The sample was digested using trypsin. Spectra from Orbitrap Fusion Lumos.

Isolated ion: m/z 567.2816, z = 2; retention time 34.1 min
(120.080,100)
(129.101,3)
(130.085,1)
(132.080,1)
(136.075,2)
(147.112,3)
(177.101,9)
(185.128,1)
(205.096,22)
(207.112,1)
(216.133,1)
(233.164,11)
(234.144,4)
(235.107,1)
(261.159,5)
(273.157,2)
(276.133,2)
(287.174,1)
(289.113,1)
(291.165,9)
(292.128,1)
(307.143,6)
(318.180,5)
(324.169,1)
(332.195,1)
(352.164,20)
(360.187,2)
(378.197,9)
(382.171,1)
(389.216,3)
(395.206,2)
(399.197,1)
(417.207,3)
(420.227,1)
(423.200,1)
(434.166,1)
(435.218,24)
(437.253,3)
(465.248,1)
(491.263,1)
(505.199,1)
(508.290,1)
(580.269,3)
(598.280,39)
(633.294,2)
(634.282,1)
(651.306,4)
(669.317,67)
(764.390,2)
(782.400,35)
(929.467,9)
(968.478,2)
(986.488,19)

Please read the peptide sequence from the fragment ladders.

Converting the precursor at m/z 567.2816 (2+) to neutral mass gives 1132.549 Da.

y ions, from the C-terminus, starting at water plus a proton (19.018):
y1 147.112: +128.094 = K
y2 234.144: +87.032 = S
y3 291.165: +57.021 = G
y4 378.197: +87.032 = S
y5 435.218: +57.021 = G
y6 598.280: +163.062 = Y
y7 669.317: +71.037 = A
y8 782.400: +113.083 = L/I
y9 929.467: +147.067 = F
y10 986.488: +57.021 = G
From the last y ion to the whole peptide (MH+): 147.07 = F

From the N-terminus, the b series, with one proton (1.007) as its origin:
b2 205.096: +204.089 = tentatively F + G, order unknown
b3 352.164: +147.068 = F
b4 465.248: +113.084 = L/I

The match is the peptide FGFLAYGSGSK. Its calculated mass is 1132.555 Da. The ladders do not distinguish L from I.

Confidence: 0.99
Marked peaks: 120.080 [imm F]; 669.317 [y7]; 598.280 [y6]; 782.400 [y8]; 435.218 [y5]; 205.096 [b2]; 352.164 [b3]; 986.488 [y10]; 233.164 [internal FL-CO]; 929.467 [y9]; 177.101 [a2]; 378.197 [y4]; 291.165 [y3]; 318.180 [internal GFL]; 261.159 [internal FL]; 651.306 [y7-H2O]; 234.144 [y2]; 417.207 [y5-H2O]; 129.101 [y1-H2O]; 580.269 [y6-H2O]; 389.216 [internal GFLA]; 147.112 [y1]; 437.253 [a4]; 136.075 [imm Y]; 273.157 [y3-H2O]; 764.390 [y8-H2O]; 360.187 [y4-H2O]; 968.478 [y10-H2O]; 216.133 [y2-H2O]; 332.195 [internal FLA]; 324.169 [a3]; 465.248 [b4]; 207.112 [internal AY-CO]; 292.128 [internal AYG]; 130.085 [y1-NH3]; 185.128 [internal LA]; 235.107 [internal AY]; 289.113 [internal GSGS]